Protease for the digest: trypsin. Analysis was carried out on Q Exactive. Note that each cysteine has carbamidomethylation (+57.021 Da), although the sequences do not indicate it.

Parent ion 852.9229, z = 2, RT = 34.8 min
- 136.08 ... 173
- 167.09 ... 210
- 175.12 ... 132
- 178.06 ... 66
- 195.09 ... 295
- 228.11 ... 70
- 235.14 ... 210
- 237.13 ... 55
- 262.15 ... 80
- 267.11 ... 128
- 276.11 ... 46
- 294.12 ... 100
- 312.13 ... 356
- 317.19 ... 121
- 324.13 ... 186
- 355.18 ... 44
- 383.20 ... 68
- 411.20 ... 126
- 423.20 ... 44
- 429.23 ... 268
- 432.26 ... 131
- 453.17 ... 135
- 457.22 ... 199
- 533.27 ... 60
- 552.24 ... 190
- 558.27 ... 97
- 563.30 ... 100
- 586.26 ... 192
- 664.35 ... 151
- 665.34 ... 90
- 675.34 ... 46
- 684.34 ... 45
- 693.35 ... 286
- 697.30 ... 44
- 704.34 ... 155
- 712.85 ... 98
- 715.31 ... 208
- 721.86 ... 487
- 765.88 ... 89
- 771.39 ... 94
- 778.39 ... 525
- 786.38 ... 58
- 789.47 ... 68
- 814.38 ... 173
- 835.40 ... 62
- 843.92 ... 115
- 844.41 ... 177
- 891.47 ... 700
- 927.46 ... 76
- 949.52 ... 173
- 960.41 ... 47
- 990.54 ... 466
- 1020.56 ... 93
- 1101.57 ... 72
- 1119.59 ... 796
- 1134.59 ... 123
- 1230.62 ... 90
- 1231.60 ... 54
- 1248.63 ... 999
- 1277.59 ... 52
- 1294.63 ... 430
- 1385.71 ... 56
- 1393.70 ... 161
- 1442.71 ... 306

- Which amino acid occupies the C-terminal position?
  It is arginine (R).

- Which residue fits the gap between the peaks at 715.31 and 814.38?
  Peak-to-peak difference 99.07; matches valine (V), residue mass 99.07.

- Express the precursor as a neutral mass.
  That works out to 1703.831 Da: (m/z − 1.00728) × 2.

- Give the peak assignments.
  175.12,y1 +R
262.15,y2 +S
432.26,y4 +GI
563.30,y5 +M
664.35,y6 +T
778.39,y7 +N
891.47,y8 +I
990.54,y9 +V
1119.59,y10 +E
1248.63,y11 +E
693.35,y12²⁺ +H
1442.71,y13 +G
721.86,y13²⁺
771.39,y14²⁺ +V
457.22,b4
586.26,b5 +E
715.31,b6 +E
814.38,b7 +V
927.46,b8 +I
765.88,b14²⁺
1101.57,y10-H2O
1230.62,y11-H2O
1231.60,y11-NH3
684.34,y12-H2O²⁺
712.85,y13-H2O²⁺
697.30,b6-H2O
235.14,a2
429.23,a4
558.27,a5
786.38,a7
843.92,prec-H2O²⁺
844.41,prec-NH3²⁺
167.09,int GH-CO
195.09,int GH
267.11,int HE
324.13,int GHE
453.17,int GHEE
136.08,immonium Y

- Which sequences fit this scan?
  - YVGHEEVINTMGISR (prob. 0.99)